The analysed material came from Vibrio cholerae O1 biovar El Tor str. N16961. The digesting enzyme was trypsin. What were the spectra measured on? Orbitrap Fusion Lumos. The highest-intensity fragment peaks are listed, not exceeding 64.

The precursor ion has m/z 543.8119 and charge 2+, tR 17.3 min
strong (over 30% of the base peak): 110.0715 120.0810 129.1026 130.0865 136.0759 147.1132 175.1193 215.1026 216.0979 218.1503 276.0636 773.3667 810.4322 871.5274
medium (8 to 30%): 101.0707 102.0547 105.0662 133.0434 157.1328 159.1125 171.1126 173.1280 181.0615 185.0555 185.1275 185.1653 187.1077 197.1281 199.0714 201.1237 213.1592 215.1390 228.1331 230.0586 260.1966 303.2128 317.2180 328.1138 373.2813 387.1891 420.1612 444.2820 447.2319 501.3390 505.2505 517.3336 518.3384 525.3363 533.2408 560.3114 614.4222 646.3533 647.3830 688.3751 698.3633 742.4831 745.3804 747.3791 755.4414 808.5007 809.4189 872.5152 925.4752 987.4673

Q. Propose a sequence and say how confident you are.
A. SQEQIQLIK
Confidence: very high, 99%

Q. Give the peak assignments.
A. 101.0707 immonium Q, 102.0547 immonium E, 129.1026 y1-H2O, 130.0865 y1-NH3, 147.1132 y1, 199.0714 b2-NH3, 216.0979 b2, 260.1966 y2, 328.1138 b3-NH3, 373.2813 y3, 501.3390 y4, 614.4222 y5, 742.4831 y6, 809.4189 b7-H2O, 871.5274 y7

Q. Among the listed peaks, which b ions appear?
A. b2.

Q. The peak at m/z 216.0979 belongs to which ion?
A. Assignment for m/z 216.0979: b2, i.e. the first 2 residues (SQ), charge 1+.

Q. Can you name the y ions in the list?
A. y1, y2, y3, y4, y5, y6 and y7.

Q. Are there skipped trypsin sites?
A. No.